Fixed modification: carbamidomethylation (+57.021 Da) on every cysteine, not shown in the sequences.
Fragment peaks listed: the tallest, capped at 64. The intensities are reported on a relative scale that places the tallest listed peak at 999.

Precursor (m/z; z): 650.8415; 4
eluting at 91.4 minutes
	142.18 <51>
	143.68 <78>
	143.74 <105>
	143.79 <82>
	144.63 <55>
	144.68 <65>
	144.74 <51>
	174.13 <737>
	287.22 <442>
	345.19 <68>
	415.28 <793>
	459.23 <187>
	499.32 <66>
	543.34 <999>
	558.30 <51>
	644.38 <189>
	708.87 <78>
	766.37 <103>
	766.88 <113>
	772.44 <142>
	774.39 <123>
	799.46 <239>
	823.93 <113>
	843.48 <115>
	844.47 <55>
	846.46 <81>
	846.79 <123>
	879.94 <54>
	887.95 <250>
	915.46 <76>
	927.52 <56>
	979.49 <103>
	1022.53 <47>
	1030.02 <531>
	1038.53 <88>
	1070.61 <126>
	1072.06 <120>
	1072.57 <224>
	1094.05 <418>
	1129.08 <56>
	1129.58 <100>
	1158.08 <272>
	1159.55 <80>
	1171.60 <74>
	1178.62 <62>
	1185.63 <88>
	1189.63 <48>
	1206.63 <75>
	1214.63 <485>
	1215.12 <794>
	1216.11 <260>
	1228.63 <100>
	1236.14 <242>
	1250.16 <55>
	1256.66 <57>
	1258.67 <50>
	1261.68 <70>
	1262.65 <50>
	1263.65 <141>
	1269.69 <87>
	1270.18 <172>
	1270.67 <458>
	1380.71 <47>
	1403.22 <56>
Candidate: RLQQTQAQVDEVVDIM[Oxidation]RVNVDK [secure]
Chemical formula: C108H186N34O38S
Backbone bonds with an ion: 14 of 21
Interpreted peaks:
345.19 z3
459.23 z4
558.30 z5
708.87 z12^2+
766.37 z13^2+
879.94 z15^2+
915.46 z16^2+
979.49 z17^2+
1030.02 z18^2+
1094.05 z19^2+
1158.08 z20^2+
174.13 c1
287.22 c2
415.28 c3
543.34 c4
644.38 c5
772.44 c6
843.48 c7
1070.61 c9
1185.63 c10
1022.53 c17^2+
1072.06 c18^2+
1129.08 c19^2+
1178.62 c20^2+
1236.14 c21^2+
1189.63 z10+1
766.88 z13^2+ isotope
1072.57 c18^2+ isotope
1129.58 c19^2+ isotope

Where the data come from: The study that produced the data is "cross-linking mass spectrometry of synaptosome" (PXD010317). Sampled organism(s): Mus musculus. Sample conditions: run type: fraction series; strain: C57BL/6; material: hippocampus; extract: synaptosome fraction; treatment: DSSO cross-linking; fraction: SCX fraction 18. Proteins were digested with trypsin. MS2 spectra: ETD, acquired on LTQ Orbitrap Elite.